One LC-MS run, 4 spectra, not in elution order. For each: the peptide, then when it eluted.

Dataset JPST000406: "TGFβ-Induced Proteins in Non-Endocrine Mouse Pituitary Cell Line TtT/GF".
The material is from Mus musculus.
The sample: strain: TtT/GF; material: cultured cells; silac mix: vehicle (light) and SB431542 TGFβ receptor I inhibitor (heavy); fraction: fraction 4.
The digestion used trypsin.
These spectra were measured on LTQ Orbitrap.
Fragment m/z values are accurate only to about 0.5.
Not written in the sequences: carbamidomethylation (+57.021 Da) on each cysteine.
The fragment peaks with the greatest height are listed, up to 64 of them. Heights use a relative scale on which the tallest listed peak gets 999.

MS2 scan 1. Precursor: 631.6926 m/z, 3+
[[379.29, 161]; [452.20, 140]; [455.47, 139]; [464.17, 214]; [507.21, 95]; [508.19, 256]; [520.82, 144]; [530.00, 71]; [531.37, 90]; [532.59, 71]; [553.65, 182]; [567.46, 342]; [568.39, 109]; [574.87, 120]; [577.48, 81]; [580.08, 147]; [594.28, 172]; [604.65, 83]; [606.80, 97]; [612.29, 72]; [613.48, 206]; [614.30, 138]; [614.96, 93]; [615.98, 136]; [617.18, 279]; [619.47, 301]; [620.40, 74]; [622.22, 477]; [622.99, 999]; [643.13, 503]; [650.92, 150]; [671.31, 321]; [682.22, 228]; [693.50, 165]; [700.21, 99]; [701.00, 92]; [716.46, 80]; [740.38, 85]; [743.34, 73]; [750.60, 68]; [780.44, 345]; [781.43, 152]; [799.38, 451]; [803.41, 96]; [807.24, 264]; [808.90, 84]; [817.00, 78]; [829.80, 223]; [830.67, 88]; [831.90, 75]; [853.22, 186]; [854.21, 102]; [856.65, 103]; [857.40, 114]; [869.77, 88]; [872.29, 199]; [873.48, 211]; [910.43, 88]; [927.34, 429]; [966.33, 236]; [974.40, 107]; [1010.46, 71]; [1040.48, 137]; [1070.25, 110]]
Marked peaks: 379.29: y3 +VVR[Label:13C(6)] | 508.19: y4 +E | 671.31: y5 +Y | 799.38: y6 +Q | 927.34: y7 +Q | 464.17: y7^2+ | 1040.48: y8 +I | 520.82: y8^2+ | 577.48: y9^2+ +L | 682.22: y11^2+ +LP | 803.41: y13^2+ +EL | 530.00: b4 | 643.13: b5 +L | 740.38: b6 +P | 853.22: b7 +L | 966.33: b8 +I | 612.29: b10^2+ +QQ | 693.50: b11^2+ +Y | 807.24: b13^2+ +EV
Possible sequences:
  WTELLPLIQQYEVVR[Label:13C(6)] (high, 99%)
tR = 102.3 min

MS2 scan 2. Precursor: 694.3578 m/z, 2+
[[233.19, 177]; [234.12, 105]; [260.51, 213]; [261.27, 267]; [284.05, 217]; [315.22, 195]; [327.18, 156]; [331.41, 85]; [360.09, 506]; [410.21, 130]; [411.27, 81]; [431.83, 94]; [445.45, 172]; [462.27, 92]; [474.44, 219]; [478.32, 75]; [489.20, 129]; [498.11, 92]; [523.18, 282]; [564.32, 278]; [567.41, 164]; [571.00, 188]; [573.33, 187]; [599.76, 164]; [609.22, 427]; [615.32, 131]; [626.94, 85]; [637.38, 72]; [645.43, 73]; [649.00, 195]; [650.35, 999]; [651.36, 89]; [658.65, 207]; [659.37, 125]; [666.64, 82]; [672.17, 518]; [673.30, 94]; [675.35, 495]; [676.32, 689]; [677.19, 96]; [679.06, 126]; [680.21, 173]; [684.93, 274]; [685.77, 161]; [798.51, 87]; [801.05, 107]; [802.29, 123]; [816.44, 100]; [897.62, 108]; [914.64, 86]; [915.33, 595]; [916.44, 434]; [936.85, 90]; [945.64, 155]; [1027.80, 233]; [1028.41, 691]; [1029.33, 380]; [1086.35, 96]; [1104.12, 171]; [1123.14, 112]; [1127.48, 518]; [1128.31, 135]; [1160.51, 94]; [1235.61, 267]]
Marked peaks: 284.05: y2 +MK[Label:13C(6)] | 573.33: y4 +CE | 672.17: y5 +V | 915.33: y7 +NE | 1028.41: y8 +I | 1127.48: y9 +V | 564.32: y9^2+ | 261.27: b2 +LF | 360.09: b3 +V | 1235.61: b10 | 1086.35: b9-18 | 233.19: a2 | 673.30: y5 isotope | 916.44: y7 isotope | 1029.33: y8 isotope | 1128.31: y9 isotope
Possible sequences:
  LFVINEVCEMK[Label:13C(6)] (high, 99%)
tR = 70.0 min

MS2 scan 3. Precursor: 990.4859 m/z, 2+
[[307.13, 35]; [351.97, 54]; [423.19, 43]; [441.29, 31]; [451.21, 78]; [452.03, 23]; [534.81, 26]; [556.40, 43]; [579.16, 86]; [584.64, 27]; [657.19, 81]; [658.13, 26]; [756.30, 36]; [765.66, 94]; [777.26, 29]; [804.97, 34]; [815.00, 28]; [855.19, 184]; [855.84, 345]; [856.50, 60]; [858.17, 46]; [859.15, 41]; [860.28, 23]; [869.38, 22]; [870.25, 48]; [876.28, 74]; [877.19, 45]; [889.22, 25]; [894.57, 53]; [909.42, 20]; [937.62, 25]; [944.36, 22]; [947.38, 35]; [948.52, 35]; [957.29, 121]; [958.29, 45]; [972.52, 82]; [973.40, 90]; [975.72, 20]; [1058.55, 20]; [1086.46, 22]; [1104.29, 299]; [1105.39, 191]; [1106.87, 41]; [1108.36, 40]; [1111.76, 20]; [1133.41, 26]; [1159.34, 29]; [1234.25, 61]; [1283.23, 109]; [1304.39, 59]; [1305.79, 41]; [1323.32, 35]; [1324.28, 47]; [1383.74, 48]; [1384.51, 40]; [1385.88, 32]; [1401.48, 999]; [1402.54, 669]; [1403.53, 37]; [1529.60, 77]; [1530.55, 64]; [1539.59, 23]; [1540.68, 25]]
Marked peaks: 657.19: y5 | 756.30: y6 +V | 870.25: y7 +N | 957.29: y8 +S | 1104.29: y9 +F | 1304.39: y11 +TV | 1401.48: y12 +P | 1529.60: y13 +Q | 765.66: y13^2+ | 351.97: b3 +GFF | 451.21: b4 +V | 579.16: b5 +Q | 777.26: b7 +PT | 876.28: b8 +V | 1539.59: b14 | 452.03: b4 isotope | 877.19: b8 isotope | 958.29: y8 isotope | 1105.39: y9 isotope | 1402.54: y12 isotope | 1530.55: y13 isotope | 1540.68: b14 isotope
Possible sequences:
  GFFVQPTVFSNVTDEMR[Label:13C(6)] (high, 99%)
tR = 91.0 min

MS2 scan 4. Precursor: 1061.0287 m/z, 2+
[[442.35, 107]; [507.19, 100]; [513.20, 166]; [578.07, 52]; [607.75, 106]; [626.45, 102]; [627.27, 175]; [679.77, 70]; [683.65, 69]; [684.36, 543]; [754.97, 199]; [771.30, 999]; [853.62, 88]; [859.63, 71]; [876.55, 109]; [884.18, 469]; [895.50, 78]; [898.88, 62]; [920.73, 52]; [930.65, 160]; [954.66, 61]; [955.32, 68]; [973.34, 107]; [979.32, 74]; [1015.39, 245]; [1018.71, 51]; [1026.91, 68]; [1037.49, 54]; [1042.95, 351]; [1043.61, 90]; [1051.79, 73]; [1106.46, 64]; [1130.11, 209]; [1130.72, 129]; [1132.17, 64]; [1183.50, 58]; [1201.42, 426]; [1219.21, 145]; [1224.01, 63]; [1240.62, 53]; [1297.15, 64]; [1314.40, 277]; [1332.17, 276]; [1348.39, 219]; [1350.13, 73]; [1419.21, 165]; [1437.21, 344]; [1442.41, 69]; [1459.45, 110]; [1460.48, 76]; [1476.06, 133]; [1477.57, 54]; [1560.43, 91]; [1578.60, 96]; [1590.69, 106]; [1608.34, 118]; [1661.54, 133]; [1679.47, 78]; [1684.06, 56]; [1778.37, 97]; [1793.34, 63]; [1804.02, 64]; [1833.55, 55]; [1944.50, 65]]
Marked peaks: 442.35: y4 | 513.20: y5 +A | 627.27: y6 +N | 684.36: y7 +G | 771.30: y8 +S | 884.18: y9 +L | 1015.39: y10 +M | 1130.72: y11 +D | 1201.42: y12 +A | 1348.39: y13 +F | 1477.57: y14 +E | 1578.60: y15 +T | 1106.46: b11 | 1679.47: b17 | 1183.50: y12-18 | 1459.45: y14-18 | 973.34: b10-18 | 1590.69: b16-18 | 1661.54: b17-18
Possible sequences:
  AGTLSITEFADMLSGNAGGFR[Label:13C(6)] (high, 99%)
tR = 108.3 min